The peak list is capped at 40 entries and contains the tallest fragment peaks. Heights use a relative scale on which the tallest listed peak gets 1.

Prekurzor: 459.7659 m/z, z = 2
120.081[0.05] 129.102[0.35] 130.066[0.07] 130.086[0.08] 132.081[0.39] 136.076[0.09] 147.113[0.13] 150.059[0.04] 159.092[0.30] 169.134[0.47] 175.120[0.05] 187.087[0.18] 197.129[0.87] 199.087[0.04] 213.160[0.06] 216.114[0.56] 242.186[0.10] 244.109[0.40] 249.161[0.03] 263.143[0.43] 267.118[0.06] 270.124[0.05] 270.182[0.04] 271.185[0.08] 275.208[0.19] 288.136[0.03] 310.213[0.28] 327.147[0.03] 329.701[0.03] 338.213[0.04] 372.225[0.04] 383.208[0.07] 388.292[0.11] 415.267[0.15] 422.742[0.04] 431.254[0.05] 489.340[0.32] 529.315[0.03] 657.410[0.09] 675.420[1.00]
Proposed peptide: GWWTLKK
Confidence: near certain
PTMs: none | Calculated monoisotopic mass: 917.5123 Da | Precursor error: +5.4 ppm | Explained intensity: 53% | Bonds covered: 6 of 6 | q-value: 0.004 | Taxon: Methanococcus maripaludis | Specificity: one end was not made by the enzyme | Order not shown by the fragments: none
What each peak is: 129.102 [y1-18], 130.086 [y1-17], 147.113 [y1], 159.092 [Imm-W], 216.114 [a2], 242.186 [int LK], 244.109 [b2], 270.124 [int WT-18], 275.208 [y2], 288.136 [int WT], 329.701 [y5-17^2], 338.213 [y5^2], 388.292 [y3], 422.742 [y6-17^2], 431.254 [y6^2], 489.340 [y4], 529.315 [int WTLK], 657.410 [y5-18], 675.420 [y5]

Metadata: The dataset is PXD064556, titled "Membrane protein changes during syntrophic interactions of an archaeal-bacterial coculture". The study's record names Nitratidesulfovibrio vulgaris str. Hildenborough and Methanococcus maripaludis S2. Experimental condition: treatment: monoculture; material: whole cells; medium: CCMA medium, anaerobic, 37 °C; time: stationary phase. Digestion of the proteins employed trypsin. Data were collected with HCD fragmentation on Orbitrap Exploris 480.